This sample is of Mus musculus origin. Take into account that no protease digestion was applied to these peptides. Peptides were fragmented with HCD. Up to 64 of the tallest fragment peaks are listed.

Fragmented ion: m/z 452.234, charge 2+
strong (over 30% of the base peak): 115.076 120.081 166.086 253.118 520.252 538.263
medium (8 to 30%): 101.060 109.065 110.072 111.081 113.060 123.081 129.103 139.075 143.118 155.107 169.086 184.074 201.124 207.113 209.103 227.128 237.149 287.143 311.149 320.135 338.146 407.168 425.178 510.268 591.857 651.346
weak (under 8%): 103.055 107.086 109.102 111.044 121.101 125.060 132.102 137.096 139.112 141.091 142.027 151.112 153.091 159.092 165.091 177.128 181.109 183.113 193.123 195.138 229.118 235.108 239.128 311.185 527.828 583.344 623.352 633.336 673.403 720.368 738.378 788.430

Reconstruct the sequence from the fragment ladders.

The precursor is at m/z 452.234, its charge is 2+, and its neutral mass is 902.453 Da.

b series, N-terminal residue first, counted from a proton (1.007):
b2 209.103: +208.096 = a gap that fits A + H (order open)
b3 338.146: +129.043 = E
b4 425.178: +87.032 = S
b5 538.263: +113.085 = L/I
b6 651.346: +113.083 = L/I
b7 738.378: +87.032 = S
(MH+ - H2O) less the final b ion: 147.07 = F

Result: [208.096]ESLLSF, incomplete where a mass is shown. Any L could be I.

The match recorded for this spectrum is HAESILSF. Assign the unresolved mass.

208.096 Da is HA, whose residues add up to 208.096.
Whole peptide: calculated 902.450 Da, measured 902.453.

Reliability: 0.99
Annotation: 110.072 is imm. H; 120.081 is imm. F; 166.086 is y1; 181.109 is a2; 183.113 is int SI-H2O; 201.124 is int SI; 209.103 is b2; 235.108 is y2-H2O; 253.118 is y2; 320.135 is b3-H2O; 338.146 is b3; 407.168 is b4-H2O; 425.178 is b4; 510.268 is a5; 520.252 is b5-H2O; 538.263 is b5; 623.352 is a6; 633.336 is b6-H2O; 651.346 is b6; 720.368 is b7-H2O; 738.378 is b7